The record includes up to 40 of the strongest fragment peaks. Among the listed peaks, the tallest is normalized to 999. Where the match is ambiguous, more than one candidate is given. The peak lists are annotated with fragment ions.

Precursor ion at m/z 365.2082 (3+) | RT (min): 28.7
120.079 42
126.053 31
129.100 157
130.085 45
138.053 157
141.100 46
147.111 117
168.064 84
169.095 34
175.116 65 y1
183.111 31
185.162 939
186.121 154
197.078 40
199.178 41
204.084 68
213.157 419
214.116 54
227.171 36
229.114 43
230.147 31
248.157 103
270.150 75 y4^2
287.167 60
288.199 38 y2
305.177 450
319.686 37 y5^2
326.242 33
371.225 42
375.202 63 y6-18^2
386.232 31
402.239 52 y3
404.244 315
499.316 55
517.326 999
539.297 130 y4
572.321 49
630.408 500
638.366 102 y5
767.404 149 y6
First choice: INVEVHNIR
Conf.: 90%
Other contenders: none
Mods: none
Elemental formula: C47H80N16O14
Intensity explained: 12%
Backbone bonds with an ion: 6 of 8
Protein: (thale cress) hypothetical protein (AXX17_At1g03340, A0A178WEF3)
Taxon: Arabidopsis thaliana
Neutral mass: 1092.603 Da

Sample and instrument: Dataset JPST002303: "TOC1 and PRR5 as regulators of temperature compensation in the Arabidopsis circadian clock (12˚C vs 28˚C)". The sample was taken from Arabidopsis thaliana. The digesting enzyme was trypsin. MS/MS on Orbitrap Exploris 480, fragmentation by HCD.